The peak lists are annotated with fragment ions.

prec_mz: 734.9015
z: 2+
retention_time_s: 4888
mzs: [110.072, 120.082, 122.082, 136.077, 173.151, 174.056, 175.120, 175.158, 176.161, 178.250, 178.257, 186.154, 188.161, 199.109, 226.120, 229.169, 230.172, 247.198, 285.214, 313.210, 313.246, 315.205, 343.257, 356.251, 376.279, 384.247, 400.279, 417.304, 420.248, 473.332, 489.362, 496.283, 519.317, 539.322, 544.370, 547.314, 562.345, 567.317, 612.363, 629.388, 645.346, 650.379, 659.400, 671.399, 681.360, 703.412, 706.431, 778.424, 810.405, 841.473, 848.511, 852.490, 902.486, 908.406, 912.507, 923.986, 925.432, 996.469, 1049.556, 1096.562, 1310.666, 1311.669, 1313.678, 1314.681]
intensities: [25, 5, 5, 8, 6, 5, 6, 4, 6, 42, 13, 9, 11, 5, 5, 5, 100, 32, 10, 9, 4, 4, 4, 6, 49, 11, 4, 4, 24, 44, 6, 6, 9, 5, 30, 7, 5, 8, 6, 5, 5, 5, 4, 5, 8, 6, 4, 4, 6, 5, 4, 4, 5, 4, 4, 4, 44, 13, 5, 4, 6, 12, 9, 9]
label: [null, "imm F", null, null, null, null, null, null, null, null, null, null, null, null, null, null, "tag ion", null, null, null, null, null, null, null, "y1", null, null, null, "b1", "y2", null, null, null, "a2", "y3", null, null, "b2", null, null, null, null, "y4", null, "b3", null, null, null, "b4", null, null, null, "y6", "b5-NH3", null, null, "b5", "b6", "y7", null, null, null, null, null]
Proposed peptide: (tmt)-W(kyn)FNEDAPK(tmt)
Confidence: fairly high, 90%
Modified residues: a TMT 6/10/11-plex tag on the N-terminus, oxidation to kynurenine on W1 and a TMT 6/10/11-plex tag on K8; Molecular formula: C62[13C]8H103N13[15N]2O19; Mass error: +8.2 ppm; Bond coverage: 7 of 7; Species: Desulfitobacterium hafniense; Stretches of unproven order: none

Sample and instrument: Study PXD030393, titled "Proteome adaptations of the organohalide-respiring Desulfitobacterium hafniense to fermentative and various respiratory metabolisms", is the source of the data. The sample was prepared from Desulfitobacterium hafniense DCB-2. The sample: strain: DCB-2; material: cells; extract: OFF-Gel peptide fraction; fraction: 02. Protein digestion was performed with trypsin. Data were collected with HCD fragmentation on Orbitrap Fusion Lumos.